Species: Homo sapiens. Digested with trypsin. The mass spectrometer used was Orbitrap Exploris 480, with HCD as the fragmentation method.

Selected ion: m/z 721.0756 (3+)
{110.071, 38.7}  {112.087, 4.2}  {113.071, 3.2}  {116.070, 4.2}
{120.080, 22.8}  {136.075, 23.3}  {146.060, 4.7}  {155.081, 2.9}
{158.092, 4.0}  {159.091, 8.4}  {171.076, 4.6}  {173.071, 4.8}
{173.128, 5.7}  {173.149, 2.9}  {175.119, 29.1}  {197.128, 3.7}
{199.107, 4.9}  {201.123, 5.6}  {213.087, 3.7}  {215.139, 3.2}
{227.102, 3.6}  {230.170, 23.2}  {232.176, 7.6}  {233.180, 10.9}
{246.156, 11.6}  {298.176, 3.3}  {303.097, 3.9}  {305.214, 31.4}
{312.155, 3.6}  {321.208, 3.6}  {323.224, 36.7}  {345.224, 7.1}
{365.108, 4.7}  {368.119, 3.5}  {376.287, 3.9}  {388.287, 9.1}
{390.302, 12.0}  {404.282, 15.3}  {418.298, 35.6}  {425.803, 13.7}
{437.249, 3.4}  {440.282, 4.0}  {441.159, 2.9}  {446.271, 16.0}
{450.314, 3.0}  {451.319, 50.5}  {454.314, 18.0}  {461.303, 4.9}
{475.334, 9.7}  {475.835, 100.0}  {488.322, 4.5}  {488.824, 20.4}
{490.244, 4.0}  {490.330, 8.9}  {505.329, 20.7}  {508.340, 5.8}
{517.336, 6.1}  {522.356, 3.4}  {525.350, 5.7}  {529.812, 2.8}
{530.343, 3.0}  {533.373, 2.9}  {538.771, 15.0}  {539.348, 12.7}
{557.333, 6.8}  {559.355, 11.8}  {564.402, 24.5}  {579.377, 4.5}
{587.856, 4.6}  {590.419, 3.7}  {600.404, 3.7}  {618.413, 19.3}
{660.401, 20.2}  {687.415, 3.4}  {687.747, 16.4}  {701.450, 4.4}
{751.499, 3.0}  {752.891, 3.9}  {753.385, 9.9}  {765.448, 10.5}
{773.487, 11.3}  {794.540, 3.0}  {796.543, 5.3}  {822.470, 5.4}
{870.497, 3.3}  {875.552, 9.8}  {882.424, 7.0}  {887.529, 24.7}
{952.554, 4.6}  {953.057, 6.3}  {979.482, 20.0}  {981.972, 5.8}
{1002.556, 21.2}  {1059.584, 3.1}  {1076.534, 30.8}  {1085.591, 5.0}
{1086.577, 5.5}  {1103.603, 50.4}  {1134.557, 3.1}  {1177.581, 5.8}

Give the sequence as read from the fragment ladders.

The neutral mass calculated from the precursor m/z 721.0756 and charge 3+ is 2160.205 Da.

Stepping through the y ions from the C-terminus, beginning from water plus a proton (19.018):
y1 175.119: +156.101 = R
y2 246.156: +71.037 = A
y3 345.224: +99.068 = V
y4 446.271: +101.047 = T
y5 559.355: +113.084 = L/I
y6 660.401: +101.046 = T
y7 773.487: +113.086 = L/I
y8 887.529: +114.042 = N
y9 1002.556: +115.027 = D
y10 1103.603: +101.047 = T
From the last y ion to the whole peptide (MH+): 1057.61 = a gap of unknown composition

Result: [1057.61 Da]TDNLTLTVAR, incomplete where a mass is shown. L is written for L/I.

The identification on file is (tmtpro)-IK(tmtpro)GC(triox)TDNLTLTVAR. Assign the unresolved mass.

(tmtpro)-IK(tmtpro)GC(triox) weighs 1057.609, for the gap of 1057.61.
Total: 2160.207 Da calculated, 2160.205 Da from the precursor.

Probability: 90%
Identified fragments: 112.087 = immonium R-NH3, 158.092 = y1-NH3, 175.119 = y1, 246.156 = y2, 305.214 = tag ion, 345.224 = y3, 390.302 = a1, 418.298 = b1, 425.803 = b2^2, 446.271 = y4, 454.314 = b3^2, 529.812 = b4^2, 559.355 = y5, 660.401 = y6, 773.487 = y7, 870.497 = y8-NH3, 887.529 = y8, 1002.556 = y9, 1085.591 = y10-H2O, 1086.577 = y10-NH3, 1103.603 = y10